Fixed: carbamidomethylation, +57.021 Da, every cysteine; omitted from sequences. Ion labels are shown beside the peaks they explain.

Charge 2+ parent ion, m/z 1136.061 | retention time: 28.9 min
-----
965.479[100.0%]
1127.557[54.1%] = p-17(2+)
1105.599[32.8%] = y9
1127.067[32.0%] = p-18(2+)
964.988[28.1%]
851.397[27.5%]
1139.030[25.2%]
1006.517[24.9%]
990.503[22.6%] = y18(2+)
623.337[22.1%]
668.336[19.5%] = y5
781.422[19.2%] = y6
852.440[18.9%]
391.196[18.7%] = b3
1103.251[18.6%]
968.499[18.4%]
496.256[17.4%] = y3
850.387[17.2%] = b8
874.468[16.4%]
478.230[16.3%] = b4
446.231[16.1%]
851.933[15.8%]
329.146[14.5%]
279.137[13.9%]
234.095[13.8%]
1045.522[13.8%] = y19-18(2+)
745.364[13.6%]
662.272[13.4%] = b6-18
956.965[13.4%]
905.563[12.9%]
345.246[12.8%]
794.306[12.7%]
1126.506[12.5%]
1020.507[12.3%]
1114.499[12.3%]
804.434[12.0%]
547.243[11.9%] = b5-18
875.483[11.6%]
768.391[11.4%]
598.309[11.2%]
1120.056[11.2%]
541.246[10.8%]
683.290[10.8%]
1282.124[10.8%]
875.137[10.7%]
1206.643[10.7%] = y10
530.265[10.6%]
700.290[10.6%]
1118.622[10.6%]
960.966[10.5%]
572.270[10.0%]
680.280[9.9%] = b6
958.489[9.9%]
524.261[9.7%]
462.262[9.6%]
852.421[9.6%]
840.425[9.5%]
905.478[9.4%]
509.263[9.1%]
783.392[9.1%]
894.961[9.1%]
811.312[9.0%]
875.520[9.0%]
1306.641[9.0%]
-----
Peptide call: YQVSSN[Deamidated]GIQSTPLNLATYWK (prob. 98%)
Theoretical neutral mass: 2270.1219 Da
Share of listed intensity explained: 29%
Backbone bonds with an ion: 10 of 19
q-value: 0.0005
Protein: F-BAR domain only protein 2 (FCHO2, Q0JRZ9)
Protein positions: 659-678

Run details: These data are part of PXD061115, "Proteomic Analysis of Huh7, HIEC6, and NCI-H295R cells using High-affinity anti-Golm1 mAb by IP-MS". Sample organism: Homo sapiens. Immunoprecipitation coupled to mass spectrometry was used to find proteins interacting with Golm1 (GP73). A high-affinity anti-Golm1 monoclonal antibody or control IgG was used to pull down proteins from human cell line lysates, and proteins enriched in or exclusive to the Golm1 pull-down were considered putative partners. Recorded for this sample: strain: NCI-H295R; treatment: control IgG pull-down; extract: immunoprecipitation. Digestion enzyme: trypsin. These spectra were measured on Bruker Daltonics timsTOF series.